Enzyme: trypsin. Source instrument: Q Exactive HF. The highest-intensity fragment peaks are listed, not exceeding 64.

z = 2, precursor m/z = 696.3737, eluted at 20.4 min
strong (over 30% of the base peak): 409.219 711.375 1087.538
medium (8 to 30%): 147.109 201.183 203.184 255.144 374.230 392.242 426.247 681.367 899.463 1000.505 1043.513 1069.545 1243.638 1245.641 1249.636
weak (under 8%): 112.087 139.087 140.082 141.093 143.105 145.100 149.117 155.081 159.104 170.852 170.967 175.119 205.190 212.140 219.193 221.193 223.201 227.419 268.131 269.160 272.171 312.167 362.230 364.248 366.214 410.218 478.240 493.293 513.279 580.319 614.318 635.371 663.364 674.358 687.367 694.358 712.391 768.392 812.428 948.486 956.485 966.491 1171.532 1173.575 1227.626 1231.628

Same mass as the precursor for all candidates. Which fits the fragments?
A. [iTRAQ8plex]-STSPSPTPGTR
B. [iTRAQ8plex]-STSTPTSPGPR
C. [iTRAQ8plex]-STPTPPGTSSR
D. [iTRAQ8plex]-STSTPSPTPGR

Select B ([iTRAQ8plex]-STSTPTSPGPR).

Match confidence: confident, 99%
Peak assignments: 112.09 is Imm-R-NH3; 155.08 is PG internal; 175.12 is y1; 255.14 is y2-NH3; 272.17 is y2; 312.17 is y3-NH3; 364.25 is a1; 392.24 is b1; 409.22 is y4-NH3; 426.25 is y4; 493.29 is b2; 513.28 is y5; 580.32 is b3; 614.32 is y6; 663.36 is b4-H2O; 681.37 is b4; 687.37 is precursor-H2O++; 694.36 is y7-NH3; 711.38 is y7; 812.43 is y8; 899.46 is y9; 948.49 is b7-H2O; 966.49 is b7; 1000.51 is y10